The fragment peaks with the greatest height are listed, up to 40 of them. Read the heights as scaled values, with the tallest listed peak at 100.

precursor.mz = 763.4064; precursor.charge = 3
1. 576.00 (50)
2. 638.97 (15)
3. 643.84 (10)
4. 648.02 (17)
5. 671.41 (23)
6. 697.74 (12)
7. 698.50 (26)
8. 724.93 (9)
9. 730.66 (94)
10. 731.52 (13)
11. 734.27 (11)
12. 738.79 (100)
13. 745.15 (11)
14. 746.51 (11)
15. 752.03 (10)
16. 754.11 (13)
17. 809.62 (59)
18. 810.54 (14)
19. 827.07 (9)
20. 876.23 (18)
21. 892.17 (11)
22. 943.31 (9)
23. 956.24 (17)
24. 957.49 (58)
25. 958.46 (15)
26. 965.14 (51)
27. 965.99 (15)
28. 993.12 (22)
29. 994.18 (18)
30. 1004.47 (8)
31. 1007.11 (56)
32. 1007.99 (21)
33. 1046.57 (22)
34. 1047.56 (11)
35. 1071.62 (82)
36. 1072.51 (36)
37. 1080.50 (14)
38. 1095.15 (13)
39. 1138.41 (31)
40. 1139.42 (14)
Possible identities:
#1 VPYPVDRPVDRPYPVYVEK 0.99
Mass error: -1.2 ppm
Matched intensity: 47%
Cleavages seen: 11 of 18
Source protein: Uncharacterized protein (BEMITA_LOCUS8329, A0A9P0G450)
Location: 292-310
Residues the ladder does not order: P4-D6, R7-D10, P12-Y13, P14-V15
Marked peaks: 734.27 y6, 576.00 y9^2, 809.62 y13^2, 965.14 y16^2, 643.84 y16^3, 1046.57 y17^2, 1095.15 y18^2, 1138.41 b10, 648.02 b11^2, 876.23 b15^2, 957.49 b16^2, 1007.11 b17^2, 1071.62 b18^2, 1139.42 b10+i

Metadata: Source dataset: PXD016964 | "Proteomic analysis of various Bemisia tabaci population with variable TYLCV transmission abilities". Derived from Bemisia tabaci. Sample details: material: whole adult insects; medium: cotton seedlings. Digest: trypsin. Instrument: LTQ Orbitrap Velos. Fragment m/z values are accurate only to about 0.5.